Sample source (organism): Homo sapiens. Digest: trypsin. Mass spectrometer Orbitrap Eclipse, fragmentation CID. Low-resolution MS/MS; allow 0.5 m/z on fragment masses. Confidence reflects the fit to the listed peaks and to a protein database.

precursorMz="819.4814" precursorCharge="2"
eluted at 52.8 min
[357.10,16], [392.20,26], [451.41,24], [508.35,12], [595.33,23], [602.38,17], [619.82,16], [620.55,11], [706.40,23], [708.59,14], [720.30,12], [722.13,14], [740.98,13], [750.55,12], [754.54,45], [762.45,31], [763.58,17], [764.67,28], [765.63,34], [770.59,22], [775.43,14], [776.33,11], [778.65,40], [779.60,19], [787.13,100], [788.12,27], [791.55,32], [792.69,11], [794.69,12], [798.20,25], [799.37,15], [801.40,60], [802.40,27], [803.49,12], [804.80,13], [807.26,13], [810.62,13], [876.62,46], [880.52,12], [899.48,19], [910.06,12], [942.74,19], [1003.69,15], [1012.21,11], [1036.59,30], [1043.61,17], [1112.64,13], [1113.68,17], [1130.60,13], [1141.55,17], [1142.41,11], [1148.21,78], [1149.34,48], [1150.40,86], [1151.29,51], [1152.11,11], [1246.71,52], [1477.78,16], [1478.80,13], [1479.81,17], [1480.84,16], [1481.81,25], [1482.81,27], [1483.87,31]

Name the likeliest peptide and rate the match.
(tmtpro)-SPIC(cam)PALSGK(tmtpro), probability 0.99

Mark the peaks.
392.20,b1
451.41,y1
508.35,y2
595.33,y3
602.38,b3
708.59,y4
762.45,b4
763.58,b4 13C
810.62,precursor-H2O++
876.62,y6
1036.59,y7
1043.61,b7
1112.64,b8-H2O
1130.60,b8
1246.71,y9

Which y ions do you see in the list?
y1, y2, y3, y4, y6, y7 and y9.